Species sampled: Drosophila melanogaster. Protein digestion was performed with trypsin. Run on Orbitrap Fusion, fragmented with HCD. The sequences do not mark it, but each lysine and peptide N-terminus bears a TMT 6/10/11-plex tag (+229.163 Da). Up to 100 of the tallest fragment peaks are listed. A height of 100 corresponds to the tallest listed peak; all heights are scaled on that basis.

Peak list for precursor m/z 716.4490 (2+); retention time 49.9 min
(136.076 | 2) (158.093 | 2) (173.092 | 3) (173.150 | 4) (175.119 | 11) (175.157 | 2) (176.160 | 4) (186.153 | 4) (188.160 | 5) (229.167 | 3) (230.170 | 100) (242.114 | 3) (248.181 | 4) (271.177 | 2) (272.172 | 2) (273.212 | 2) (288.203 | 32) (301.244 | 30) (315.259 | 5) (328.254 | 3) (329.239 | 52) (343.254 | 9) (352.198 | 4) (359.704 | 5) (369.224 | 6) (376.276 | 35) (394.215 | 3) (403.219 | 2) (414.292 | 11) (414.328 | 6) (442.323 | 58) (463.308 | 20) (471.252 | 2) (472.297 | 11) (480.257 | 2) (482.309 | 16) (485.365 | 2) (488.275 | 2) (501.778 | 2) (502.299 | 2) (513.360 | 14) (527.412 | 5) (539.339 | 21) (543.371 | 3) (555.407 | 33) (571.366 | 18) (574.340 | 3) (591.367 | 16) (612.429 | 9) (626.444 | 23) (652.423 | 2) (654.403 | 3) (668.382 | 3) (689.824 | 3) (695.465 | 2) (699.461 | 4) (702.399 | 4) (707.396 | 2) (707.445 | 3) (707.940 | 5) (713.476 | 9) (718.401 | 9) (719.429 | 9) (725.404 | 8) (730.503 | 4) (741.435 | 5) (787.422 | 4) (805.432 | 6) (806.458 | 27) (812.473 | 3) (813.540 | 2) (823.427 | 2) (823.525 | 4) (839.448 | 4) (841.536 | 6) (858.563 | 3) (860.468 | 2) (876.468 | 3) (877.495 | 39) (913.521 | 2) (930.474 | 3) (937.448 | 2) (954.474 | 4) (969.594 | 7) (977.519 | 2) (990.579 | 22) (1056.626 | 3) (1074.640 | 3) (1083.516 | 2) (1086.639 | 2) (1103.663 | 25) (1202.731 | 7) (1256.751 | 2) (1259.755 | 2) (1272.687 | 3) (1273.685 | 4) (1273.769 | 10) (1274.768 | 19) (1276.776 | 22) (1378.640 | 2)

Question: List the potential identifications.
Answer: VLIASQQSK
Estimated confidence: confident, 99%
Not ruled out: none

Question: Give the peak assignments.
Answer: {"230.170": "intact tag", "301.244": "a1", "329.239": "b1", "376.276": "y1", "414.328": "a2", "442.323": "b2", "463.308": "y2", "527.412": "a3", "555.407": "b3", "574.340": "y3-NH3", "591.367": "y3", "626.444": "b4", "695.465": "b5-H2O", "702.399": "y4-NH3", "707.445": "p-H2O++", "707.940": "p-NH3++", "713.476": "b5", "719.429": "y4", "806.458": "y5", "813.540": "a6", "823.525": "b6-H2O", "841.536": "b6", "860.468": "y6-NH3", "877.495": "y6", "969.594": "b7", "990.579": "y7", "1056.626": "b8", "1086.639": "y8-NH3", "1103.663": "y8"}

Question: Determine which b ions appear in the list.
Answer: b1, b2, b3, b4, b5, b6, b7 and b8.

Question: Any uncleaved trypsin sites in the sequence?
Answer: No missed cleavages.

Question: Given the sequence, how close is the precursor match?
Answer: m/z (calc) = 716.4504; error = -2.0 ppm.

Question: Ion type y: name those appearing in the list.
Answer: y1, y2, y3, y4, y5, y6, y7 and y8.